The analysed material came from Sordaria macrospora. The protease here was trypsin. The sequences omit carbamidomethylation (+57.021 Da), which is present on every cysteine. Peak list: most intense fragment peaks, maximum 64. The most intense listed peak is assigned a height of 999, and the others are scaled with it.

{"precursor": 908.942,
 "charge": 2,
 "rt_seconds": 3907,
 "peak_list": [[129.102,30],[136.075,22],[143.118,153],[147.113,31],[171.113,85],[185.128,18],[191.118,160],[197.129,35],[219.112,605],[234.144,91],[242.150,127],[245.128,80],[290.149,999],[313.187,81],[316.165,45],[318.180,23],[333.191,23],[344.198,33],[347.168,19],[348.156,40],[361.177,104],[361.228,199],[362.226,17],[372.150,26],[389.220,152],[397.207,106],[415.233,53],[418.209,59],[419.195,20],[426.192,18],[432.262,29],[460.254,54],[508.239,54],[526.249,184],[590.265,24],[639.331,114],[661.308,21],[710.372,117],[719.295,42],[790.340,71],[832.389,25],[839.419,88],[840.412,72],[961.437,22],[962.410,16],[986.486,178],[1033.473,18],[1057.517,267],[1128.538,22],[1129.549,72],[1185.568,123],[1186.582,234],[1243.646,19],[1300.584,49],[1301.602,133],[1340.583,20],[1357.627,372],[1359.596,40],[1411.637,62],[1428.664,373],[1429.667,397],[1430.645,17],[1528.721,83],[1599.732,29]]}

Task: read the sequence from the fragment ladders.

Precursor (2+) at m/z 908.942: neutral mass 1815.869 Da.

The y series is read from the C-terminus and starts from water plus a proton (19.018):
y1 147.113: +128.095 = K
y2 234.144: +87.031 = S
y3 397.207: +163.063 = Y
y4 526.249: +129.042 = E
y5 639.331: +113.082 = L/I
y6 710.372: +71.041 = A
y7 839.419: +129.047 = E
y8 986.486: +147.067 = F
y9 1057.517: +71.031 = A
y(n) 1185.568: +128.051 = possibly Q, or A + G
y(n) 1357.627: +172.059 = possibly D + G
y(n) 1428.664: +71.037 = A
From the last y ion to the intact peptide (MH+): 388.21 = an unresolved gap

Series: b; read from: N-terminus; start: a proton (1.007):
b2 219.112: +218.105 = possibly A + F
b3 290.149: +71.037 = A
b4 389.220: +99.071 = V
b5 460.254: +71.034 = A

These singly charged ions give only part of the sequence: [gap 218.105]AVA[gap 172.059][gap 128.051]AFEALEYSK. Leu and Ile weigh the same, so both are written L.

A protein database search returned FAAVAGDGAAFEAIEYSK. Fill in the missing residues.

FA accounts for the 218.105 gap (calc. 218.106).
GD accounts for the 172.059 gap (calc. 172.048).
GA accounts for the 128.051 gap (calc. 128.059).
The peptide's calculated mass is 1815.868 Da.

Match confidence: 99%
Interpreted peaks:
147.113	y1
234.144	y2
397.207	y3
526.249	y4
639.331	y5
710.372	y6
839.419	y7
986.486	y8
1057.517	y9
1185.568	y11
1357.627	y13
1428.664	y14
219.112	b2
290.149	b3
389.220	b4
460.254	b5
129.102	y1-H2O
508.239	y4-H2O
1340.583	y13-NH3
1411.637	y14-NH3
191.118	a2
432.262	a5
143.118	AV-CO internal
171.113	AV internal
185.128	AI internal
242.150	AAV internal
313.187	AAVA internal
347.168	GAAF internal
348.156	AFE internal
136.075	Imm-Y
1429.667	y14 isotope